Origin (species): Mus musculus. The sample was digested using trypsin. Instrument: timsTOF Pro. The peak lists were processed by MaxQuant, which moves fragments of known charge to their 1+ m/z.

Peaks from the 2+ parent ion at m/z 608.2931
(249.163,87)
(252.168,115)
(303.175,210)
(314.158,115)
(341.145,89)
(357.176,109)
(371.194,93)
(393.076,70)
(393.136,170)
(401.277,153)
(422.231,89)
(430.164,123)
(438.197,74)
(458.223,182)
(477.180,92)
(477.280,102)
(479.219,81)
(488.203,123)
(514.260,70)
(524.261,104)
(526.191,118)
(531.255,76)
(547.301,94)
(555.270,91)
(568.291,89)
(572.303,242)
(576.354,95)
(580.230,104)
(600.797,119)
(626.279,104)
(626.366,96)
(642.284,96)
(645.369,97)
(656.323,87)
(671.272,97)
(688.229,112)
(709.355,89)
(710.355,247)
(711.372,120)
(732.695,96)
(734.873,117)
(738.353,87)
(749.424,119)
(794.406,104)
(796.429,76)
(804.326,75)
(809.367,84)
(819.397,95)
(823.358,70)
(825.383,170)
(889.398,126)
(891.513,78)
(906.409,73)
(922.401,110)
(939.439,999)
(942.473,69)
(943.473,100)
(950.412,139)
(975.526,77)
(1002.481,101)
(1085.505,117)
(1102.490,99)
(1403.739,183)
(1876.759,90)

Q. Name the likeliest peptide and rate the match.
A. IYNDYLMQR [confident, 99%]

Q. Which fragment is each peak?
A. y7 (939.439), y5 (710.355), y2 (303.175), y6 (825.383), int(YND) (393.136), b4-H2O (488.203), y7-NH3 (922.401), y8 (1102.490), y4 (547.301), a2 (249.163)